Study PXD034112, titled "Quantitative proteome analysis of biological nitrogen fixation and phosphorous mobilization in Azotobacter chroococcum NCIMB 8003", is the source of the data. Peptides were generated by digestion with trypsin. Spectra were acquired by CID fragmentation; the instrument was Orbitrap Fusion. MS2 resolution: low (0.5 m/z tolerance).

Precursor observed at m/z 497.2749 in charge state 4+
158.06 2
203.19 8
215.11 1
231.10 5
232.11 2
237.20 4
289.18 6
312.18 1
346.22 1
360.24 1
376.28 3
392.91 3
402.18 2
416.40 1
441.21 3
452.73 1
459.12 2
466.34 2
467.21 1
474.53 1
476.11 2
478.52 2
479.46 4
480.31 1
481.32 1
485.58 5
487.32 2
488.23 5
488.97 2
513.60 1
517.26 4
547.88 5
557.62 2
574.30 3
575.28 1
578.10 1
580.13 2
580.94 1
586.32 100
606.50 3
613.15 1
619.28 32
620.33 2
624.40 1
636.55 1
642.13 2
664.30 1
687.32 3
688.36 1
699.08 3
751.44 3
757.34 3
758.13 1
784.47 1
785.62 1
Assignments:
a2+	203.19
b2+	231.10
y4++	237.20
y7++	392.91
y16+++	586.32
y11++	606.50
y17+++	619.28
y13++	699.08
Peptide matches:
  MVDMLNAGEKLPVDLKGR (prob. 99%)
Modified residues: none
Molecular formula: C85H148N24O26S2
Calculated mass: 1985.0438 Da
Bond coverage: 6 of 17
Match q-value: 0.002
Neutral mass: 1985.070 Da
Order not fixed by the main ion series: D3-L5, N6-A7, G8-L11, P12-D14, L15-R18